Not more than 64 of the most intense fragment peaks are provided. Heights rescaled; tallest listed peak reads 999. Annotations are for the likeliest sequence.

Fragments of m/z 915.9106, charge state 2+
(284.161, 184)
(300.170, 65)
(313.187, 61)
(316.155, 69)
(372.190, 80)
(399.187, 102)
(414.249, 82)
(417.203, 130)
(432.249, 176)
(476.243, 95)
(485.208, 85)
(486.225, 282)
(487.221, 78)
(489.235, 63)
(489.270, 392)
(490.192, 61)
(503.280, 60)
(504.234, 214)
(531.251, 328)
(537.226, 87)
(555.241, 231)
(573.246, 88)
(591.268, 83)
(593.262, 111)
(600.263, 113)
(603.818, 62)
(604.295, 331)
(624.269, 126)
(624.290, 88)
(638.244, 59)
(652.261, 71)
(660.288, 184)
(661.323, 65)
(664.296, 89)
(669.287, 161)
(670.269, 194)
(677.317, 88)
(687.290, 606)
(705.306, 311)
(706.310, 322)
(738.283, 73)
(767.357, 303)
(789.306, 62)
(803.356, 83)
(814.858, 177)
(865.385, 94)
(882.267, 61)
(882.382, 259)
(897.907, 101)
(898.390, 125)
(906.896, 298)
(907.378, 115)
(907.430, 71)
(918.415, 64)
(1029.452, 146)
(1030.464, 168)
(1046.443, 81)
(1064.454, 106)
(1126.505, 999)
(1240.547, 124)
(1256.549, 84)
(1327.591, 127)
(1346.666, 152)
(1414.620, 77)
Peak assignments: no ion series assigned
Sequence: unknown

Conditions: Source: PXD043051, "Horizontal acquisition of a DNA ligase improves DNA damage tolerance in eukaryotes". Biological source: Adineta vaga. Proteins were proteolysed with trypsin. Instrument used: timsTOF Pro.